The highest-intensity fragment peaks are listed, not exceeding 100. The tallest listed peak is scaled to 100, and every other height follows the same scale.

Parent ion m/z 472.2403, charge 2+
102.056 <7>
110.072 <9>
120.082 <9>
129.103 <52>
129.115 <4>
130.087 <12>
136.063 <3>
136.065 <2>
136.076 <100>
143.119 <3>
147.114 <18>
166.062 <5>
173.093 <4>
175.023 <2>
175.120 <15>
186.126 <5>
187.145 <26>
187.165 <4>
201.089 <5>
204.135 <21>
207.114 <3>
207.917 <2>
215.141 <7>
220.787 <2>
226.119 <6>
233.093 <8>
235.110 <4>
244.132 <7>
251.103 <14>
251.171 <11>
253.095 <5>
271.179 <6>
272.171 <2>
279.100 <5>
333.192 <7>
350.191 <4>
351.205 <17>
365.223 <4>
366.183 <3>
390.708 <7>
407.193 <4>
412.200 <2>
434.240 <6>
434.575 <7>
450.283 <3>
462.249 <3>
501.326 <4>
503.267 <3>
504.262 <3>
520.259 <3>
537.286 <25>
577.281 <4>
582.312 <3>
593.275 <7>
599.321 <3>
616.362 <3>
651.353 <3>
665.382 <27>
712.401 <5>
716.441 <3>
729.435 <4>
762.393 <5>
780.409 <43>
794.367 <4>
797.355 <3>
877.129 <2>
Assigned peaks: 147.114 y1; 204.135 y2; 351.205 y3; 537.286 y4; 665.382 y5; 333.192 y5^2; 780.409 y6; 390.708 y6^2; 279.100 b2; 407.193 b3; 593.275 b4; 797.355 b6; 129.103 y1-H2O; 130.087 y1-NH3; 186.126 y2-H2O; 520.259 y4-NH3; 762.393 y6-H2O; 251.103 a2; 244.132 int. DK; 462.249 int. KWF; 577.281 int. DKWF; 120.082 imm F; 136.076 imm Y
Best match: YDKWFGK
Probability: 0.99
Other candidates: n/a
PTMs: none
Calculated mass: 942.4600 Da
Precursor mass error: +6.5 ppm
Matched intensity: 65%
Bond coverage: 6 of 6
Precursor neutral mass: 942.466 Da
Order taken from the database: none

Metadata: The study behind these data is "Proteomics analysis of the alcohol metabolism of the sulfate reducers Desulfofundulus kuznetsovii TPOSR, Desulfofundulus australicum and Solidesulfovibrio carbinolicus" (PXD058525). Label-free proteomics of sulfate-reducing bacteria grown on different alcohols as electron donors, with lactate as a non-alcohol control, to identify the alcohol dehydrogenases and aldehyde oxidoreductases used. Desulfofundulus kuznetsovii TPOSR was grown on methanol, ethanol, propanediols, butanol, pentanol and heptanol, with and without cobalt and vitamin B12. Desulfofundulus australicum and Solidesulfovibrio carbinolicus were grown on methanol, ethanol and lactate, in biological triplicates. Conditions of this sample: material: cells; genotype: wild type; treatment: electron donor: methanol; dose: 20 mM; medium: sulfate basal medium with cobalt and vitamin B12; time: mid-exponential phase. Proteolysis: trypsin. Spectra from Orbitrap Exploris 480, fragmentation method HCD.